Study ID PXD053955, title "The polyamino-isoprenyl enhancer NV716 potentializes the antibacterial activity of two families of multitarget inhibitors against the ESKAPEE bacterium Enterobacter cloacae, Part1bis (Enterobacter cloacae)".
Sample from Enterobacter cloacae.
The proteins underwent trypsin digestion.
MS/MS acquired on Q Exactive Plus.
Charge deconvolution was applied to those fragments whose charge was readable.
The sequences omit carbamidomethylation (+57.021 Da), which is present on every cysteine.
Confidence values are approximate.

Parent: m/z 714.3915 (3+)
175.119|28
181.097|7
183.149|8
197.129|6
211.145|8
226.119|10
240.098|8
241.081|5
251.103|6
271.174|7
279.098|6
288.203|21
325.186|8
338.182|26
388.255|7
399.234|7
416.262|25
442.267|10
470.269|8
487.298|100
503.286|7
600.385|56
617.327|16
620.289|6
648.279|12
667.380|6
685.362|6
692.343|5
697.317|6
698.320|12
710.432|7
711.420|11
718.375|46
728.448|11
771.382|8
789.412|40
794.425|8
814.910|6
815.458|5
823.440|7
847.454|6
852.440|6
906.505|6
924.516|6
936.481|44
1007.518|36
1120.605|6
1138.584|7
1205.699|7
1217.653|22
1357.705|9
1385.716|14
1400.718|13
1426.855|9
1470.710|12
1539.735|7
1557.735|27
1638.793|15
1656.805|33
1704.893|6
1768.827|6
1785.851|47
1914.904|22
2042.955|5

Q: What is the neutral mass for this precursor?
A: That works out to 2140.153 Da: (m/z − 1.00728) × 3.

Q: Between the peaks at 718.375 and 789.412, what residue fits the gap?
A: They sit 71.037 apart, and that matches alanine (A) (residue mass 71.037).

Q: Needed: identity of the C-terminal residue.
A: Arginine, symbol R.

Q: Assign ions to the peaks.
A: 175.119 [y1]; 288.203 [y2]; 617.327 [y5]; 718.375 [y6]; 789.412 [y7]; 936.481 [y8]; 1007.518 [y9]; 1120.605 [y10]; 1217.653 [y11]; 442.267 [b4]; 667.380 [b6]; 924.516 [b9]; 1205.699 [b12]; 271.174 [y2-17]; 399.234 [y3-18]; 470.269 [y4-18]; 1357.705 [y13-18]; 325.186 [b6-18^2]; 906.505 [b9-18]

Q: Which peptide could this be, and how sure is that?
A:
1. AEKLPQVASPLAFATEAEIR, probability 0.99

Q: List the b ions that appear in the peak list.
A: b4, b6, b9 and b12.

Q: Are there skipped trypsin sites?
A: After K3; 1 in total.

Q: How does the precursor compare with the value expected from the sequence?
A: Theory gives m/z 714.3915; the error is then -0.1 ppm.